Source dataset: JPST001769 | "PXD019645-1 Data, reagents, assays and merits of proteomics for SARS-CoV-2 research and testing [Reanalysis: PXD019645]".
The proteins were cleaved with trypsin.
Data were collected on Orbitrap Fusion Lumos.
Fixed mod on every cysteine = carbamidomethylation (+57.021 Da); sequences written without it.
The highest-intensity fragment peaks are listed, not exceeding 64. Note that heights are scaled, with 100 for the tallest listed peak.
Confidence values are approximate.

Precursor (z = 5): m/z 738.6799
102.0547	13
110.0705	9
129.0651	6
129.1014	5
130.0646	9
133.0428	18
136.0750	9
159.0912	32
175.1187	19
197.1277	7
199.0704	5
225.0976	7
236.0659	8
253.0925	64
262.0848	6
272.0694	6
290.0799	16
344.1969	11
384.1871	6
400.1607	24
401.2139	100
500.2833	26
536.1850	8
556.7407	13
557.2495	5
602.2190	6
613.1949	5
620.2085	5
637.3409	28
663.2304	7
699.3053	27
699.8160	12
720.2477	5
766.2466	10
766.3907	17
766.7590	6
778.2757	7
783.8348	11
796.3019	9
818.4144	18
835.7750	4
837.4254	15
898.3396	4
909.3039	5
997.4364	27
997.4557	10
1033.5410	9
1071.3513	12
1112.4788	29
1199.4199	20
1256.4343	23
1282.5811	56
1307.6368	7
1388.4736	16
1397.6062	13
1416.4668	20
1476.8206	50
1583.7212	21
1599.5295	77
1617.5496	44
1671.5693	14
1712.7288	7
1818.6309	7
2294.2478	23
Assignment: DHFSDGHCDQGCNSAECEWDGLDCAEHVPER - confident, 99%
Elemental formula: C147H209N47O58S4
Precursor error: -2.7 ppm
Matched intensity: 76%
Bonds covered: 21 of 30
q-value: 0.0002
Residues the ladder does not order: D1-H2, S4-D5, G6-H7, C8-D9, N13-S14, A15-E16, E18-W19, G21-L22, P29-E30
Annotation: 102.0547: imm(E); 110.0705: imm(H); 133.0428: imm(C(cam)); 159.0912: imm(W); 175.1187: y1; 197.1277: internal-VP; 225.0976: a2; 253.0925: b2; 262.0848: internal-EC-28; 272.0694: internal-EC-18; 290.0799: internal-EC; 384.1871: y3-17; 400.1607: b3; 401.2139: y3; 500.2833: y4; 536.1850: b9(2+); 556.7407: y9(2+); 602.2190: b5; 620.2085: b11-17(2+); 637.3409: y5; 699.3053: y12(2+); 766.3907: y6; 778.2757: b7-18; 783.8348: y13-17(2+); 796.3019: b7; 835.7750: b15-18(2+); 837.4254: y7; 909.3039: b16(2+); 997.4557: y8; 1071.3513: b9; 1112.4788: y9; 1199.4199: b10; 1256.4343: b11; 1282.5811: y11; 1388.4736: a12; 1397.6062: y12; 1416.4668: b12; 1599.5295: b14-18; 1617.5496: b14; 1671.5693: b15-17; 1712.7288: y14